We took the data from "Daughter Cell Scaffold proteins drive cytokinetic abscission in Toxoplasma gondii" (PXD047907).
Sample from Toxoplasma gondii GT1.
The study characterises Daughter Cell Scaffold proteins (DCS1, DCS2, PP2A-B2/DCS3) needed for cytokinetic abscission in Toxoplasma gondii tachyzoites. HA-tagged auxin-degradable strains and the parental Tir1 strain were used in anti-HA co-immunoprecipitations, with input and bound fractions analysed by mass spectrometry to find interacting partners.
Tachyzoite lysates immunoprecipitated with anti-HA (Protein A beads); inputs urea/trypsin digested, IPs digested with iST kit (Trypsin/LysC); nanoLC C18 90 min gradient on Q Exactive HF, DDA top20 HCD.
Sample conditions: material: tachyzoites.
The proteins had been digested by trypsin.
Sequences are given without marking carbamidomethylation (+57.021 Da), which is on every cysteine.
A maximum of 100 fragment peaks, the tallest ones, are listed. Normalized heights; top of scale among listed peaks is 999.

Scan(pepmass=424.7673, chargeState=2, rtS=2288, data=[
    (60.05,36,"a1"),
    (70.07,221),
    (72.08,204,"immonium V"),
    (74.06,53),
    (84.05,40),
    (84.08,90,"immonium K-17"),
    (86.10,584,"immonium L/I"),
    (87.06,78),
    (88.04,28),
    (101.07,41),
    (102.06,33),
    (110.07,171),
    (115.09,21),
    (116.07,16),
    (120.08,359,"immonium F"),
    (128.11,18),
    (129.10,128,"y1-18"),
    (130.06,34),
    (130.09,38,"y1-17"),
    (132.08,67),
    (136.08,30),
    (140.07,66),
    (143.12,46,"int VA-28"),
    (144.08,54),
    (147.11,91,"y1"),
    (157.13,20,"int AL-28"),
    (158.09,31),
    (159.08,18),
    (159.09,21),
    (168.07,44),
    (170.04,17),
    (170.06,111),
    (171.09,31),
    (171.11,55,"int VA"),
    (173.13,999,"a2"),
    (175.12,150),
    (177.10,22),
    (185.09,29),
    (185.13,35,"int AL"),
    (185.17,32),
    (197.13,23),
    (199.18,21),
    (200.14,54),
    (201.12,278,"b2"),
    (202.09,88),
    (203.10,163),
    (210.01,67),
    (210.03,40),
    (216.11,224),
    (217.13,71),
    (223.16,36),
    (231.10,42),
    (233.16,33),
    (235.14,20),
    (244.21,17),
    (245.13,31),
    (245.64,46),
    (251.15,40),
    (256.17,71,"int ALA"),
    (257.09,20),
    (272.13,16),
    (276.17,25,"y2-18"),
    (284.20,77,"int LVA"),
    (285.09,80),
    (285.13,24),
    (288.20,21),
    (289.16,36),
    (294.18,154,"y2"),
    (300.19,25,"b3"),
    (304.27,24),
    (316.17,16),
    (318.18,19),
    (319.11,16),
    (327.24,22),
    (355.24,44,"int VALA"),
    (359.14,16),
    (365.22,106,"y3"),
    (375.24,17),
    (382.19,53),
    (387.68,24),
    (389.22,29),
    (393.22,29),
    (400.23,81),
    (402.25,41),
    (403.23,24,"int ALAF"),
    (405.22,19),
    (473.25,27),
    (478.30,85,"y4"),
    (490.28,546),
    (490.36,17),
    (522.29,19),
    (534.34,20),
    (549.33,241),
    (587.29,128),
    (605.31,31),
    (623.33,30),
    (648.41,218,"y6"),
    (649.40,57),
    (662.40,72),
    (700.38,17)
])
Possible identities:
1. SLVALAFK	99%
Modified residues: none
Elemental formula: C41H69N9O10
Calculated mass: 847.5167 Da
Bond coverage: 6 of 7
Protein's organism: Toxoplasma gondii
Residues whose order the peaks leave open: S1-L2